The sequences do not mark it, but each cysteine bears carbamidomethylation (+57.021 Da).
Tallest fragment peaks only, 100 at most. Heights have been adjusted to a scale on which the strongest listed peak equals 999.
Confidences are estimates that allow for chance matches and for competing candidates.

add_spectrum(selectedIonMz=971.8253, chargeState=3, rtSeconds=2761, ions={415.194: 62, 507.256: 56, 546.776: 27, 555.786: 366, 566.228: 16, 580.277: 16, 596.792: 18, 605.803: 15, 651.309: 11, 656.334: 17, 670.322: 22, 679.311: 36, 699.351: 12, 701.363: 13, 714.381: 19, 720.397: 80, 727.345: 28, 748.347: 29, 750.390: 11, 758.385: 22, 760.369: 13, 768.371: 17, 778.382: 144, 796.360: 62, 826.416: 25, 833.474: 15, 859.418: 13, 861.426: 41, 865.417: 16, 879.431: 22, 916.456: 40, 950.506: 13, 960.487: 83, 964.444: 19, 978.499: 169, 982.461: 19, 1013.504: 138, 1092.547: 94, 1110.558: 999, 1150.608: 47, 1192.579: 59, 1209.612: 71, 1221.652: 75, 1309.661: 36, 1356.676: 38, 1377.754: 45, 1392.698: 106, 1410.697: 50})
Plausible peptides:
1. SLPTGYM(ox)LVPYATFFVPPGTGGGGGGTPAK | moderate
2. SLP(ox)TGYMLVPYATFFVPPGTGGGGGGTPAK | very low
Observed mass: 2912.454 Da
Fragment annotation (best match):
507.26,y13^2
546.78,y14-H2O^2
555.79,y14^2
566.23,int. PTGYM(ox)
580.28,int. PYATF
596.79,y15-NH3^2
679.31,int. PTGYM(ox)L
701.36,y9
727.35,int. PYATFF
748.35,b7-H2O
758.39,y10
859.42,y11
861.43,b8-H2O
879.43,b8
916.46,y12
950.51,a9
960.49,b9-H2O
978.50,b9
1013.50,y13
1092.55,y14-H2O
1110.56,y14
1192.58,y15-NH3
1209.61,y15
1309.66,b12
1356.68,y16
1392.70,b13-H2O
1410.70,b13

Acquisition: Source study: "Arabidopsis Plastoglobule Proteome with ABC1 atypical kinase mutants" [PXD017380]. Sample source (organism): Arabidopsis thaliana. The sample: strain: Col-0; time: 2.5 weeks growth; medium: soil, 16 hour photoperiod. The digestion used trypsin. For these measurements the instrument was Q Exactive.